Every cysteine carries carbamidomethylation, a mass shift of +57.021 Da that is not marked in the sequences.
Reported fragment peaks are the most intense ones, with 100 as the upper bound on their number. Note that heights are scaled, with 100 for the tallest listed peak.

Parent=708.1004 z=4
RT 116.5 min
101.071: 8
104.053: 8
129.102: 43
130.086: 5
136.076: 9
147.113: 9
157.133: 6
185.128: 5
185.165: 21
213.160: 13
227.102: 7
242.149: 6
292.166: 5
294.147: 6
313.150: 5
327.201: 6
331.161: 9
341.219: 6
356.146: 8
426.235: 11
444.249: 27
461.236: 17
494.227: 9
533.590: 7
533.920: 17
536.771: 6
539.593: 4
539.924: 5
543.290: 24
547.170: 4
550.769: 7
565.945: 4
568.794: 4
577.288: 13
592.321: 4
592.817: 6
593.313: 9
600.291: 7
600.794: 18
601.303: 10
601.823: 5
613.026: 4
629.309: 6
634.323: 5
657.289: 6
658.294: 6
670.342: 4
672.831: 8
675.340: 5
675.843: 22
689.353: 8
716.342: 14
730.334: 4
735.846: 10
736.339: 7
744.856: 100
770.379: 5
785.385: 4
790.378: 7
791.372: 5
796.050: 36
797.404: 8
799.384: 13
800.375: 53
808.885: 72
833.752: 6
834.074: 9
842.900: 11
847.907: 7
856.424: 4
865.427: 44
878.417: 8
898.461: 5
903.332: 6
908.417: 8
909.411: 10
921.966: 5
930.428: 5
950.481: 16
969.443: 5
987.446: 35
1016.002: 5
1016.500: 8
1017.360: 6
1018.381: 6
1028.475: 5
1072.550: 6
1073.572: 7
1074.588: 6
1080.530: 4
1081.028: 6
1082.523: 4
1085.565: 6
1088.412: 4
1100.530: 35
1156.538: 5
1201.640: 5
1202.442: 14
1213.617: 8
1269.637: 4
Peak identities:
101.071	immonium Q
104.053	immonium M
129.102	y1-H2O
130.086	y1-NH3
147.113	y1
227.102	int PE
242.149	int LQ
313.150	b3-H2O
331.161	b3
356.146	int PEE
426.235	b4-H2O
444.249	b4
461.236	y4
494.227	b9(2+)
539.593	y16(3+)
539.924	y16(3+)+i
543.290	y10(2+)
550.769	b10(2+)
577.288	y17(3+)
629.309	y12(2+)
657.289	int PEEMGL
670.342	b6
672.831	y13(2+)
716.342	y14(2+)
730.334	y7
735.846	y15-H2O(2+)
736.339	y15-NH3(2+)
744.856	y15(2+)
790.378	b23(3+)
796.050	y23(3+)
799.384	b7
800.375	y16-NH3(2+)
808.885	y16(2+)
833.752	y24(3+)
856.424	y17-H2O(2+)
865.427	y17(2+)
921.966	y18(2+)
930.428	b8
950.481	y19(2+)
969.443	b9-H2O
987.446	b9
1016.002	y20(2+)
1016.500	y20(2+)+i
1080.530	y21(2+)
1081.028	y21(2+)+i
1082.523	b10-H2O
1085.565	y10
1100.530	b10
1213.617	b11
Candidates, best first: {"SDKLPEEMGLLQGSSGDKRAPGDQGEK": "high"}
Mods: none
Elemental formula: C116H193N35O45S
Monoisotopic mass: 2828.3611 Da
Mass error: +4.0 ppm
Share of listed intensity explained: 67%
Bond coverage: 16 of 26
Source protein: Cell surface glycoprotein MUC18 (MCAM, P43121)
Position in protein: 614-640
Residues whose order the peaks leave open: S1-K3, P5-E6, G16-D17, K18-A20, P21-D23, Q24-E26

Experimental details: Sample species: Homo sapiens. Fragmentation was done with HCD.